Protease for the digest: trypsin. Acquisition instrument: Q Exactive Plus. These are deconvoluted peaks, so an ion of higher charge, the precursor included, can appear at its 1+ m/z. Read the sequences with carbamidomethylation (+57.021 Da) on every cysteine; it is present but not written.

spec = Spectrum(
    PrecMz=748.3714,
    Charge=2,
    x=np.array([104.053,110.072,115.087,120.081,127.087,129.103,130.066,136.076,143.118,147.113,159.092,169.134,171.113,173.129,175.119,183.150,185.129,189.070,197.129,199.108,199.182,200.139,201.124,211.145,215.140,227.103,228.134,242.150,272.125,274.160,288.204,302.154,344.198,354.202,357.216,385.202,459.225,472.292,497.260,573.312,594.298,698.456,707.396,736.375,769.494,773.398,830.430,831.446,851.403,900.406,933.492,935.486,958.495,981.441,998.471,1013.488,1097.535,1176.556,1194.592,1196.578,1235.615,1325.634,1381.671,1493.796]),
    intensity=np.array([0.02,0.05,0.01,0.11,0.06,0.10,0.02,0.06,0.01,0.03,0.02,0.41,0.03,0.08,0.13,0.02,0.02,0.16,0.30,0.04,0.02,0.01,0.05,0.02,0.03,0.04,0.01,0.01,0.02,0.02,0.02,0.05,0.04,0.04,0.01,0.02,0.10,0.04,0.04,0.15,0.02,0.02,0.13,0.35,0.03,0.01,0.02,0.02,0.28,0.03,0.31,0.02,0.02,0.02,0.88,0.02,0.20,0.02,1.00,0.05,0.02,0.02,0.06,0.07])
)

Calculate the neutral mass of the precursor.
Using (m/z − 1.00728) × 2, the mass is 1494.728 Da.

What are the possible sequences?
MGIPVFDYGNNIR (very high, 99%)

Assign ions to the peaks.
175.119 → y1
288.204 → y2
573.312 → y5
736.375 → y6
851.403 → y7
998.471 → y8
1097.535 → y9
1194.592 → y10
189.070 → b2
302.154 → b3
981.441 → y8-NH3
274.160 → a3
143.118 → internal GI-CO
169.134 → internal PV-CO
171.113 → internal GI
183.150 → internal IP-CO
197.129 → internal PV
200.139 → internal NI-CO
211.145 → internal IP
228.134 → internal NI
344.198 → internal PVF
459.225 → internal PVFD
104.053 → imm M
120.081 → imm F
136.076 → imm Y